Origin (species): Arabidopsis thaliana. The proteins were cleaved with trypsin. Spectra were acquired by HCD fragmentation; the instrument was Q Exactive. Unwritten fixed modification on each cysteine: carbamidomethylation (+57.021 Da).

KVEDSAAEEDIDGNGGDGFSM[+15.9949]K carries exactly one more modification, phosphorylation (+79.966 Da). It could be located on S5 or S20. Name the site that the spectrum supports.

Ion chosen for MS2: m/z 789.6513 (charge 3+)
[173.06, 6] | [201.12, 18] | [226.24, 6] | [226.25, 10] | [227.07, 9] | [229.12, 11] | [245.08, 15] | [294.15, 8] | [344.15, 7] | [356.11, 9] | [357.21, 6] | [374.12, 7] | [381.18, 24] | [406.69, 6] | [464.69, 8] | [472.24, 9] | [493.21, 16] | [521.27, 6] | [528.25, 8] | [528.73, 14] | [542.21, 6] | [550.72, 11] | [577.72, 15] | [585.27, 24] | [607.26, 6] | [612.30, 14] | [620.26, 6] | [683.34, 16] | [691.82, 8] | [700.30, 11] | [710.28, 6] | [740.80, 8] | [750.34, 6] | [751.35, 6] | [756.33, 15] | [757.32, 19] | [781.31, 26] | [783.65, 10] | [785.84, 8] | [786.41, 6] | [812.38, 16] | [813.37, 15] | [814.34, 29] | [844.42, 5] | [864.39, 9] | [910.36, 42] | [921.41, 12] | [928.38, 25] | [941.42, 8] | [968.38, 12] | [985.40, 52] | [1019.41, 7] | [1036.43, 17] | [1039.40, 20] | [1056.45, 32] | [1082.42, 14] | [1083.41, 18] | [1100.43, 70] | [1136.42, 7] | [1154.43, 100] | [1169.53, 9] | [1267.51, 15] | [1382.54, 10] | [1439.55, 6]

S5 is the modified position, so the peptide reads KVEDS[+79.9663]AAEEDIDGNGGDGFSM[+15.9949]K. Agreement with y10 at 985.40, y11 at 1100.43 and b10 at 1154.43 is found for S5 but not for S20.

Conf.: 99%
Labelled peaks: internal-DG (173.06), internal-VE-CO (201.12), internal-ED-H2O (227.07), internal-VE (229.12), internal-ED (245.08), y2 (294.15), internal-VED (344.15), internal-EED-H2O (356.11), b3 (357.21), internal-EED (374.12), y3 (381.18), b8-H3PO4++ (406.69), y9++ (464.69), b4 (472.24), y10++ (493.21), y5-CH4SO (521.27), y4 (528.25), b10-H3PO4++ (528.73), y11-NH3++ (542.21), y11++ (550.72), b10++ (577.72), y5 (585.27), y12++ (607.26), b6-H3PO4 (612.30), b7-H3PO4 (683.34), y6 (700.30), b6 (710.28), y8-CH4SO (750.34), y7 (757.32), b7 (781.31), parent-H2O+++ (783.65), b8-H3PO4 (812.38), y8 (814.34), y9-CH4SO (864.39), b8 (910.36), y10-CH4SO (921.41), y9 (928.38), b9-H3PO4 (941.42), y10-NH3 (968.38), y10 (985.40), y11-CH4SO (1036.43), b9 (1039.40), b10-H3PO4 (1056.45), y11-H2O (1082.42), y11-NH3 (1083.41), y11 (1100.43), b10-H2O (1136.42), b10 (1154.43), b11-H3PO4 (1169.53), b11 (1267.51), b12 (1382.54), b13 (1439.55)